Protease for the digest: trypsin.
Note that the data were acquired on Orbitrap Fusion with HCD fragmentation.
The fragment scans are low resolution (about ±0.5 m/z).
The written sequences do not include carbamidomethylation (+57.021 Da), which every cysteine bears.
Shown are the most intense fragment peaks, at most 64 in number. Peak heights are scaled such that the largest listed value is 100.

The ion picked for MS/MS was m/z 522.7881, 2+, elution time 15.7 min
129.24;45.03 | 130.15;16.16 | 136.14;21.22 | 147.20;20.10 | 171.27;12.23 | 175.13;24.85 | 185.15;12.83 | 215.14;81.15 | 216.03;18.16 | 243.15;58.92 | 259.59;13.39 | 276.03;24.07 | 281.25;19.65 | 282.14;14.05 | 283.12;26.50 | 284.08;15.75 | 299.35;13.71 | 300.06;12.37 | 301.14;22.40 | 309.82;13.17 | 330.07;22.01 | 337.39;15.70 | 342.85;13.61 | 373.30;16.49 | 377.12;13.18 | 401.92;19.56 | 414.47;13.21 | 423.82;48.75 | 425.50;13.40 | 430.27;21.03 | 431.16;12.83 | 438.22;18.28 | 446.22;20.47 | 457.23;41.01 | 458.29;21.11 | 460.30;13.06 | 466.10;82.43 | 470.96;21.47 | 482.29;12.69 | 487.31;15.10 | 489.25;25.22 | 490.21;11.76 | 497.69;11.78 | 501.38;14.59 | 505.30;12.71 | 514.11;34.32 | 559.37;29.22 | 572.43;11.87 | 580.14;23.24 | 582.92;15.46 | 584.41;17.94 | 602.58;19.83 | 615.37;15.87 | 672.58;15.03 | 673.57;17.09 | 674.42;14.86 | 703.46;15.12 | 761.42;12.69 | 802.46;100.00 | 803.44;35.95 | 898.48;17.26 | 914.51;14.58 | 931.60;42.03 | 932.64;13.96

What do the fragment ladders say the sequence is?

Precursor m/z 522.7881, charge 2+, neutral mass 1043.562 Da.

The y ladder begins at 19.018 (water plus a proton) and is read from the C-terminus:
y1 147.20: +128.18 = K/Q
y(n) 489.25: +342.05 = maybe R + W; order not shown
y(n) 602.58: +113.33 = L/I
y(n) 673.57: +70.99 = A
y(n) 802.46: +128.89 = E
y(n) 931.60: +129.14 = E
Taking the last y ion from MH+ leaves 112.97 = L/I

b ladder, read from the N-terminal end, beginning with a proton (1.007):
b2 243.15: +242.14 = maybe E + L/I, or K/Q + N; order not shown
b(n) 898.48: +655.33 = a stretch that the mass alone does not identify
MH+ - H2O - last b ion: 128.08 = K/Q

What the steps support is LEEAL[342.05](K/Q); they leave the rest open. Each L may be isoleucine.

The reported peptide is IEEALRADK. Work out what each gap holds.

Gap 342.05 -> RAD (342.165)
The whole peptide comes to 1043.561 Da, against 1043.562 measured.

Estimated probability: 99%
What each peak is: 147.20 -> y1; 489.25 -> y4; 602.58 -> y5; 673.57 -> y6; 337.39 -> y6^2; 802.46 -> y7; 401.92 -> y7^2; 931.60 -> y8; 466.10 -> y8^2; 243.15 -> b2; 898.48 -> b8; 129.24 -> y1-H2O; 584.41 -> y5-H2O; 914.51 -> y8-NH3; 215.14 -> a2; 514.11 -> p-H2O^2; 803.44 -> y7+i; 932.64 -> y8+i